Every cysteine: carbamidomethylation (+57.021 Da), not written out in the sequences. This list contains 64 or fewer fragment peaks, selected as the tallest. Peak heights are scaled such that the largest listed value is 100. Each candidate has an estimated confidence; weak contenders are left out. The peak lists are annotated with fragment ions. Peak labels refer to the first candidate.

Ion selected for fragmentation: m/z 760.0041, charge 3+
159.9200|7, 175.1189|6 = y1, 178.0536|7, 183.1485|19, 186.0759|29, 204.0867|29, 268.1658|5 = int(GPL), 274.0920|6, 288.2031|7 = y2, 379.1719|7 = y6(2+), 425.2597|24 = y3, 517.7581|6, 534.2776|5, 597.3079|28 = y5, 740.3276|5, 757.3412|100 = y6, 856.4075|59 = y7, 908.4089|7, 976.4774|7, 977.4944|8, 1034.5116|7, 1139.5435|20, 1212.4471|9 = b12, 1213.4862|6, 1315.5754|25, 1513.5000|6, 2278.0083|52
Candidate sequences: {"YGKDSCQGDSGGPLVCGDHLR": 0.90}
Elemental formula: C92H144N30O34S2; Calculated monoisotopic mass: 2276.9903 Da; Precursor mass error: +0.1 ppm; Share of listed intensity explained: 49%; Species: Homo sapiens; Measured neutral mass: 2276.990 Da; Residues whose order the peaks leave open: Y1-G12, P13-L14, G17-D18

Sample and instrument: Organism of origin: Homo sapiens. Sample conditions: material: cerebrospinal fluid. The digesting enzyme was trypsin. Instrument | Q Exactive. Multiply charged fragments may be listed at their singly charged m/z, since the data were charge-deconvoluted.